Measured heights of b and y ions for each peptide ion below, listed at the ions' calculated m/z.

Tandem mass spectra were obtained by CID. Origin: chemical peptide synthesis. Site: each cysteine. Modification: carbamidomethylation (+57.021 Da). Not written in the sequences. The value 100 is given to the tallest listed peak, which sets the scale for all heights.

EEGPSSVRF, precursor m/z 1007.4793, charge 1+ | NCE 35
	421.256 1 "y3"
	692.373 3 "y6"
	749.394 100 "y7"
	842.400 20 "b8"
	878.437 35 "y8"

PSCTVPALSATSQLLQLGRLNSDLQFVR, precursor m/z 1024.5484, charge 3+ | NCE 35
	545.239 3 "b5"
	546.296 1 "y9++"
	662.398 3 "y5"
	1044.582 1 "y18++"
	1080.100 2 "y19++"
	1123.616 6 "y20++"
	1180.158 2 "y21++"
	1205.623 2 "b23++"
	1215.677 1 "y22++"
	1264.203 100 "y23++"
	1313.737 5 "y24++"
	1364.261 7 "y25++"
	1444.277 2 "y26++"

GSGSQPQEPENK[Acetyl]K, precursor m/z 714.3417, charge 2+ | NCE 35
	289.114 1 "b4"
	317.218 2 "y2"
	417.173 11 "b5"
	431.261 3 "y3"
	506.259 8 "y8++"
	570.288 3 "y9++"
	613.804 1 "y10++"
	642.284 10 "b7"
	657.357 52 "y5"
	771.327 17 "b8"
	786.399 10 "y6"
	914.458 2 "y7"
	997.422 3 "b10"
	1011.511 100 "y8"
	1111.465 2 "b11"
	1281.571 4 "b12"

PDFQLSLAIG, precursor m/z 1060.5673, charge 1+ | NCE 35
	360.155 2 "b3"
	488.214 11 "b4"
	573.361 9 "y6"
	601.298 16 "b5"
	688.330 6 "b6"
	701.419 2 "y7"
	801.414 22 "b7"
	848.488 2 "y8"
	872.451 48 "b8"
	985.535 100 "b9"